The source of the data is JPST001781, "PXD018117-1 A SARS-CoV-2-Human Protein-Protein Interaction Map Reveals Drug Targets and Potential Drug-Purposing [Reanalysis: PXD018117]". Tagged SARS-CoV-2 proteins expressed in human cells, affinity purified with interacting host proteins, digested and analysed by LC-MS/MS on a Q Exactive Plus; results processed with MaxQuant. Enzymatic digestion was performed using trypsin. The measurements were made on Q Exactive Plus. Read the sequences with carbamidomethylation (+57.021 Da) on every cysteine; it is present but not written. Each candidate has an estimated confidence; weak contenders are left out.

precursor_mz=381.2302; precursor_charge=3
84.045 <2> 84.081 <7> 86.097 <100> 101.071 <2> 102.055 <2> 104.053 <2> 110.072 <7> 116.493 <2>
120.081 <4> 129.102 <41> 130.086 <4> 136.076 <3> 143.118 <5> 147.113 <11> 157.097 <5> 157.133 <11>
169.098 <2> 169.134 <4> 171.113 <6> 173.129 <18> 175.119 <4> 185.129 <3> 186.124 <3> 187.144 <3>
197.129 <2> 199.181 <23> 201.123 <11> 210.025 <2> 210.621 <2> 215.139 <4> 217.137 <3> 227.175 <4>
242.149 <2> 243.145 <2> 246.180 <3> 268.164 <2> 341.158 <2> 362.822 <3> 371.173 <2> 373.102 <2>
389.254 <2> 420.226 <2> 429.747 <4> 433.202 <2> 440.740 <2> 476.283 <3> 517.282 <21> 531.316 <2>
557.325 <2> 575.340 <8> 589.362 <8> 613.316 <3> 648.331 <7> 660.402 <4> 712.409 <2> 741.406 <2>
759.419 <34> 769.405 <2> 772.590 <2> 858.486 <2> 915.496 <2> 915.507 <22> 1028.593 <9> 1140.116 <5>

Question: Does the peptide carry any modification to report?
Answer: No reportable modification.

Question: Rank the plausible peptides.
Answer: LLGVGGKPCIK
Posterior probability: 0.99

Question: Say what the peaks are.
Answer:
  86.097 imm L/I
  129.102 y1-H2O+
  759.419 y7+
  199.181 a2+
  915.507 y9+
  517.282 y4+
  147.113 y1+
  1028.593 y10+
  84.081 imm K-NH3
  171.113 int. LG
  143.118 int. LG-CO
  157.097 int. GV
  130.086 y1-NH3+
  429.747 y8++
  227.175 b2+
  186.124 int. GK
  243.145 int. GGK
  858.486 y8+
  420.226 y3+
  371.173 int. PCI

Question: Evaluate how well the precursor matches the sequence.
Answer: The error is -0.1 ppm relative to the theoretical m/z of 381.2302.

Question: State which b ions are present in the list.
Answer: b2.